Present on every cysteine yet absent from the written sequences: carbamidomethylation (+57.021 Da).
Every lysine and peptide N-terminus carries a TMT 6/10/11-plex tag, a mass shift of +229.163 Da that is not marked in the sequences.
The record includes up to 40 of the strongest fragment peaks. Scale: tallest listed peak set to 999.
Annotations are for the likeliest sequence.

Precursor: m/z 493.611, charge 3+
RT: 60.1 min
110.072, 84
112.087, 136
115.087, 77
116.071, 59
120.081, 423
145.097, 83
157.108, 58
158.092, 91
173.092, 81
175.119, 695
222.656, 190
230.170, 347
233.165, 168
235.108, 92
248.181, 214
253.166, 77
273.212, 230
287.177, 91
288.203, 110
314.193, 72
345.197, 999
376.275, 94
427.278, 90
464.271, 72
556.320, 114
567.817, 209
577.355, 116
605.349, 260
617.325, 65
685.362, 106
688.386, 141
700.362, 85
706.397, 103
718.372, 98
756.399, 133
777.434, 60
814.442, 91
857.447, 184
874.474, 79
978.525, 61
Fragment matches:
112.087  immonium R-NH3
120.081  immonium F
145.097  internal TA-CO
157.108  y1-H2O+
158.092  y1-NH3+
173.092  internal TA
175.119  y1+
222.656  y3++
230.170  cleaved tag
287.177  y4++
314.193  y2-NH3+
345.197  b1+
427.278  y3-NH3+
464.271  a2+
556.320  y4-NH3+
567.817  y9++
577.355  a3+
605.349  b3+
685.362  y5-NH3+
688.386  b4-H2O+
706.397  b4+
756.399  y6-NH3+
777.434  b5+
857.447  y7-NH3+
874.474  y7+
Best hit: N(+0.98)FITAEELRR
Posterior probability: 0.99
Lower-ranked matches: none found
Theoretical neutral mass: 1477.8092 Da
Explained intensity: 75%
Protein match: Alpha-actinin-4 (ACTN4, O43707)
Observed mass: 1477.811 Da
Order taken from the database: F2-I3, L8-R9

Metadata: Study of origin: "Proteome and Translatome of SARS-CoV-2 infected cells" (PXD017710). The sample analysed here came from Homo sapiens. Sample conditions: run type: fraction series; material: cells; fraction: 3. The proteins had been digested by trypsin. How were the spectra acquired? On Q Exactive HF, using HCD.